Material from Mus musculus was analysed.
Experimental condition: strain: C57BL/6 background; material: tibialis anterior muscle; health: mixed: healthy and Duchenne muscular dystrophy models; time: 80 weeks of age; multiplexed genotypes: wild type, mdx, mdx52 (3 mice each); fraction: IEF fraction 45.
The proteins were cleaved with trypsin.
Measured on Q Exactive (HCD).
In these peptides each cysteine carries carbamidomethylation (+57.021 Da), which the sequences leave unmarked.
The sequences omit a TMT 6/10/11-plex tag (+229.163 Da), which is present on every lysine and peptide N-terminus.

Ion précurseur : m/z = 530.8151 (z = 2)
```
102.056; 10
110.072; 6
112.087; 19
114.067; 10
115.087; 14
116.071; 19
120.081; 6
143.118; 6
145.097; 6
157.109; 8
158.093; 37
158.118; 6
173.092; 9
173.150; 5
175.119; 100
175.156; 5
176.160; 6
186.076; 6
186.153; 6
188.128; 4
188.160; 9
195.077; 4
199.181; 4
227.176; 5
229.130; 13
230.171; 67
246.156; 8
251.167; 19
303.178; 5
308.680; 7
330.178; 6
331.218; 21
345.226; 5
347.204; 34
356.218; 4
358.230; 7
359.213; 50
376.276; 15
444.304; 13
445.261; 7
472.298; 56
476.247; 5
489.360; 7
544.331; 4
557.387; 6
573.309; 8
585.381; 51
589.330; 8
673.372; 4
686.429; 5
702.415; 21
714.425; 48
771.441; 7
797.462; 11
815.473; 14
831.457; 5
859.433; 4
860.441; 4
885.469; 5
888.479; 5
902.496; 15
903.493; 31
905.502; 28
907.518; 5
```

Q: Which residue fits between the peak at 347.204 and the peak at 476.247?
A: gap=129.043; residue=glutamate (E); residue mass=129.043

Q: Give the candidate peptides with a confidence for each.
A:
1) ELLETAR (confident, 99%)

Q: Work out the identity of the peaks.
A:
102.056 → immonium E
112.087 → immonium R-NH3
145.097 → TA-CO internal
157.109 → y1-H2O
158.093 → y1-NH3
173.092 → TA internal
175.119 → y1
199.181 → LL-CO internal
227.176 → LL internal
229.130 → y2-NH3
230.171 → cleaved tag
246.156 → y2
330.178 → y3-NH3
331.218 → a1
347.204 → y3
356.218 → LLE internal
359.213 → b1
444.304 → a2
472.298 → b2
476.247 → y4
557.387 → a3
585.381 → b3
589.330 → y5
686.429 → a4
702.415 → y6
714.425 → b4
797.462 → b5-H2O
815.473 → b5

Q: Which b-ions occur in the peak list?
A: b1, b2, b3, b4 and b5.

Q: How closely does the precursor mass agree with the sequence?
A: Using the theoretical m/z of 530.8136, one obtains an error of +2.8 ppm.

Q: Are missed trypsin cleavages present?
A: None were missed.